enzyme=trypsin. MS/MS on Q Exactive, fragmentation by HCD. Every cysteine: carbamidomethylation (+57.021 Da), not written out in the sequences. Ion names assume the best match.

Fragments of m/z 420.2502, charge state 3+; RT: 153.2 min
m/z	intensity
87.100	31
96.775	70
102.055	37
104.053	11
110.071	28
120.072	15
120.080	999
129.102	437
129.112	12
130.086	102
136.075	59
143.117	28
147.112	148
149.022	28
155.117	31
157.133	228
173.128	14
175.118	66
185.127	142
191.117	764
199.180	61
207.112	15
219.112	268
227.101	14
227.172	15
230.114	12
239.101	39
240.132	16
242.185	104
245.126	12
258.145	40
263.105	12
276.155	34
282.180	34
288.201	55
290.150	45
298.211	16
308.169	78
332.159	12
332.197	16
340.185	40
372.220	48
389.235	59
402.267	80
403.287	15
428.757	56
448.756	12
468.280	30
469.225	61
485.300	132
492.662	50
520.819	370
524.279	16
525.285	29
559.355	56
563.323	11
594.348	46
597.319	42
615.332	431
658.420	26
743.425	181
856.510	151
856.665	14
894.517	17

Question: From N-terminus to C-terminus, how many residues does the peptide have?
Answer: The peptide has 11 residues.

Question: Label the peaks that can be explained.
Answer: 147.112 is y_1, 276.155 is y_2, 389.235 is y_3, 615.332 is y_5, 308.169 is y_5²⁺, 743.425 is y_6, 372.220 is y_6²⁺, 856.510 is y_7, 428.757 is y_7²⁺, 485.300 is y_8²⁺, 520.819 is y_9²⁺, 594.348 is y_10²⁺, 219.112 is b_2, 290.150 is b_3, 129.102 is y_1-H2O, 130.086 is y_1-NH3, 258.145 is y_2-H2O, 597.319 is y_5-H2O, 191.117 is a_2, 157.133 is internal AL-CO, 185.127 is internal AL, 199.180 is internal LL-CO, 227.101 is internal PE, 227.172 is internal LL, 242.185 is internal LK, 298.211 is internal ALL, 332.197 is internal FAL, 340.185 is internal PEL, 468.280 is internal LKPE, 469.225 is internal PELE, 102.055 is immonium E, 120.080 is immonium F

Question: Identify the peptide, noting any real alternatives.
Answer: AFALLKPELEK
How sure: high

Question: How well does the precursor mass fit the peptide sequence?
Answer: Computed m/z 420.2517, giving -3.6 ppm error.

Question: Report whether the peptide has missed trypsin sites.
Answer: No, none.

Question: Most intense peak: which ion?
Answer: The ion immonium F gives the peak at m/z 120.080; it corresponds to the immonium ion of phenylalanine.